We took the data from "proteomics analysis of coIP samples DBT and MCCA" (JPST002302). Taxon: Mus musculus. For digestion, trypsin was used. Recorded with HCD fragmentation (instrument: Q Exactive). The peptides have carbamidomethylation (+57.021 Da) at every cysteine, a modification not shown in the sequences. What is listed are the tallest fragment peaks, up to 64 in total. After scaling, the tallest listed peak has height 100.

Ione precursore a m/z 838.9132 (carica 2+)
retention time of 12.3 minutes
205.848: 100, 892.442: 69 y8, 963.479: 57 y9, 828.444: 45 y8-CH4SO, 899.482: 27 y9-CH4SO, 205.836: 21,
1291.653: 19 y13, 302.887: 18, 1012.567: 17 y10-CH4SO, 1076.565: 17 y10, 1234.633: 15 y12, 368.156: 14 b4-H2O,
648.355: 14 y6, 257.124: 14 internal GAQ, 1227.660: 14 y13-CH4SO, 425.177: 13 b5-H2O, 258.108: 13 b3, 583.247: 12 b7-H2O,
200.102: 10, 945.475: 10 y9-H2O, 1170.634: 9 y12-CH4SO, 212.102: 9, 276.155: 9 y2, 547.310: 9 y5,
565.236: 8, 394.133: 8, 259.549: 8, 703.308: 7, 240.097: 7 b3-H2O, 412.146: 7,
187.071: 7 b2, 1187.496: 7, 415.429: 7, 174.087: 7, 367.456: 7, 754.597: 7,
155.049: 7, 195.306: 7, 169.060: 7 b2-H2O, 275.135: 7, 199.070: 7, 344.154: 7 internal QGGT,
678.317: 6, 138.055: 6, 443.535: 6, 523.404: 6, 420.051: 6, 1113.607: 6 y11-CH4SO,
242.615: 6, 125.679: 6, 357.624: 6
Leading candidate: EGAQGGTIAPM[+15.9949]TGTIEK
Estimated confidence: 98%
Modified residues: oxidation on M11
Theoretical neutral mass: 1675.8087 Da
Precursor mass error: +1.9 ppm
Explained intensity: 58%
Bonds covered: 10 of 16
Taxon: Mus musculus
Observed mass: 1675.812 Da
Order taken from the database: E1-G2, G6-T7, P10-M11, G13-I15, E16-K17